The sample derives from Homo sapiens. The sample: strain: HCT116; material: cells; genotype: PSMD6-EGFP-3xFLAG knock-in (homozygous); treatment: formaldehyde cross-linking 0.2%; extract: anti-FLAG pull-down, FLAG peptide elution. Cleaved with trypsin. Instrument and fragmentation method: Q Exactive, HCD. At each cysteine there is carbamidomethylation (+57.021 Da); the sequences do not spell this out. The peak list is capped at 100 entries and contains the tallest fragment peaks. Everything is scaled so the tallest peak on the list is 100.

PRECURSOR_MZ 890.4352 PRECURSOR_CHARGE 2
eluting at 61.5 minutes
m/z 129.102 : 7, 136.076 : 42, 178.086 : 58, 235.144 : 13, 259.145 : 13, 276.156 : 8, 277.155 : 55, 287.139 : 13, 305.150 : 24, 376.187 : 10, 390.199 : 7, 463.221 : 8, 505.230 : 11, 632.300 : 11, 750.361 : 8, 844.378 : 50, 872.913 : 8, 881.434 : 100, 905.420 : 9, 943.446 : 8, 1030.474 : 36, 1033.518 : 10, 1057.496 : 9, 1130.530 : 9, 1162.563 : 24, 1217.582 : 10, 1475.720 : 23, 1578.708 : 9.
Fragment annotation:
| m/z | ion |
|---|---|
| 276.156 | y_2 +EK |
| 390.199 | y_3 +N |
| 905.420 | y_7 |
| 1033.518 | y_8 +K |
| 1162.563 | y_9 +E |
| 1475.720 | y_12 +AEI |
| 305.150 | b_2 +[Acetyl]-YV |
| 376.187 | b_3 +A |
| 505.230 | b_4 +E |
| 129.102 | y_1-H2O |
| 287.139 | b_2-H2O |
| 178.086 | a_1 |
| 277.155 | a_2 |
| 881.434 | precursor-H2O(2+) |
| 136.076 | Y immonium |
Candidate: [Acetyl]-YVAEIEKEKEENEK
Certainty: 0.75
Not ruled out: something unlisted [0.25]
Neutral mass: 1778.856 Da